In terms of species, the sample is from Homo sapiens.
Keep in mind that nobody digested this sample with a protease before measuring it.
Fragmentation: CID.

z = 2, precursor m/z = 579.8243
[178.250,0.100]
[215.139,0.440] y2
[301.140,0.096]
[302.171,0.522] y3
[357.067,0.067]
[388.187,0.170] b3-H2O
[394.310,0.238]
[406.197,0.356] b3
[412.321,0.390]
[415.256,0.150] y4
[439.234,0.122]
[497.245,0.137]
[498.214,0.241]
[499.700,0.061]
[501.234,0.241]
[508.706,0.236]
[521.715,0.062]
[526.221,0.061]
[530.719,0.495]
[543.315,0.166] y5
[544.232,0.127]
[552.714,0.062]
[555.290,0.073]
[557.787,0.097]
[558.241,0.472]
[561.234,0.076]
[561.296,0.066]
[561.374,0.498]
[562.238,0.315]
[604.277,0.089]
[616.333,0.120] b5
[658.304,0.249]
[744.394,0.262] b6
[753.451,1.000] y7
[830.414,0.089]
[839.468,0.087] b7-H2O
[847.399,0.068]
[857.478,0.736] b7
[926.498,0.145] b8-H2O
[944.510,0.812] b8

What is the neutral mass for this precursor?
1157.634 Da. Working: subtract the proton mass 1.00728 from the m/z, then multiply by 2.

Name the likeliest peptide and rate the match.
ELYPLQISPV (0.99)

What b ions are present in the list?
b3, b5, b6, b7 and b8.

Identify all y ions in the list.
y2, y3, y4, y5 and y7.